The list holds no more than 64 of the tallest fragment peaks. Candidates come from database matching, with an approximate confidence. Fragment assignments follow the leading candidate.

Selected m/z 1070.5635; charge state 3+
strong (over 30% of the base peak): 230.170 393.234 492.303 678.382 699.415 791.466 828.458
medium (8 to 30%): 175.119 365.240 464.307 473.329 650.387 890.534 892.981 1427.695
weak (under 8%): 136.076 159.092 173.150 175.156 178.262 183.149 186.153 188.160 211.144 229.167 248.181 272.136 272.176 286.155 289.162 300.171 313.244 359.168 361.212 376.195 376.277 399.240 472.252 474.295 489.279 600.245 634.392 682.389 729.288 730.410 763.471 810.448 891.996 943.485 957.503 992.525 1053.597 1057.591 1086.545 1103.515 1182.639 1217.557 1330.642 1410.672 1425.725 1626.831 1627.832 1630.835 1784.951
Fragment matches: {"imm. Y": 136.076, "imm. W": 159.092, "y1": 175.119, "PL-CO internal": 183.149, "PL internal": 211.144, "whole tag": 230.170, "y2-NH3": 272.136, "WL-CO internal": 272.176, "VW internal": 286.155, "y2": 289.162, "WL internal": 300.171, "y3-NH3": 359.168, "a1": 365.240, "y3": 376.195, "b1": 393.234, "VWL internal": 399.240, "a2": 464.307, "b2-H2O": 474.295, "y4": 489.279, "b2": 492.303, "PLNC[+57.0215]D internal": 600.245, "a3": 650.387, "b3": 678.382, "y6-NH3": 682.389, "y6": 699.415, "PLNC[+57.0215]DE internal": 729.288, "a4": 763.471, "b4": 791.466, "y7-H2O": 810.448, "y7": 828.458, "b5": 890.534, "b10^2": 891.996, "y13^2": 892.981, "y8": 943.485, "b6": 1053.597, "y9": 1103.515, "b7": 1182.639, "y10": 1217.557, "y11": 1330.642, "y12-NH3": 1410.672, "b9": 1425.725, "y12": 1427.695, "y13": 1784.951}
Candidate: [+229.1629]-YVWLVYEQDK[+229.1629]PLNC[+57.0215]DEPILSNR [almost certain, 99%]
PTMs: a TMT 6/10/11-plex tag on the N-terminus, a TMT 6/10/11-plex tag on K10 and carbamidomethylation on C14; Error: +1.7 ppm; Share of listed intensity explained: 86%; Backbone bonds with an ion: 19 of 21; Protein match: Phosphatidylethanolamine-binding protein 1 (Pebp1, A0A8C2MPJ6); Order not shown by the fragments: Q8-D9, P17-I18

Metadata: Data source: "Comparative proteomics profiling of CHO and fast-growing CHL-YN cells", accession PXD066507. Sample species: Cricetulus griseus. The peptides come from proteins digested with trypsin. Spectra from Orbitrap Fusion Lumos, fragmentation method HCD.